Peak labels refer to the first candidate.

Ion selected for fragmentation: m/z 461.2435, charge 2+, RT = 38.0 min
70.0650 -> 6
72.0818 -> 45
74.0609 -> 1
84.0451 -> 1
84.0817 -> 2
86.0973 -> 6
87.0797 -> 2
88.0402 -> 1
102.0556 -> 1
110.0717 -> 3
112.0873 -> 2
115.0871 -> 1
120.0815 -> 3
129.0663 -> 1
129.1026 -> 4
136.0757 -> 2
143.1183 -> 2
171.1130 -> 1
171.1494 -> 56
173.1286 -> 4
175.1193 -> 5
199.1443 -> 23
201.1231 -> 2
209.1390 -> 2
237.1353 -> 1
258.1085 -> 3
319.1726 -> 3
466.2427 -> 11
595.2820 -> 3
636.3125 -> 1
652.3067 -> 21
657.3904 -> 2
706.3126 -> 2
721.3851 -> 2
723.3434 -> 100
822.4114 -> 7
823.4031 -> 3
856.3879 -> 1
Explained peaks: [(175.1193, "y1 +R"), (319.1726, "y3 +GS"), (466.2427, "y4 +F"), (595.2820, "y5 +E"), (652.3067, "y6 +G"), (723.3434, "y7 +A"), (822.4114, "y8 +V"), (199.1443, "b2 +VV"), (706.3126, "y7-NH3"), (171.1494, "a2"), (129.0663, "internal AG"), (143.1183, "internal VA-CO"), (171.1130, "internal VA"), (258.1085, "internal AGE"), (72.0818, "Imm-V"), (84.0451, "Imm-E-H2O"), (102.0556, "Imm-E"), (112.0873, "Imm-R-NH3"), (120.0815, "Imm-F")]
Candidate: VVAGEFGSR (prob. 99%)
Mods: none; Molecular formula: C40H64N12O13; Monoisotopic mass: 920.4716 Da; Explained intensity: 86%; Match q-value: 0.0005; From protein: General transcription and DNA repair factor IIH helicase/translocase subunit XPB (ERCC3, P19447); Location: 728-736; Order not shown by the fragments: G7-S8

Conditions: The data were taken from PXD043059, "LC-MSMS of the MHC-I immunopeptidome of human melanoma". The sample is from Homo sapiens. Sample details: extract: MHC class I immunoprecipitated peptides. Which protease was used? None; the peptides were measured undigested. Instrument used: orbitrap.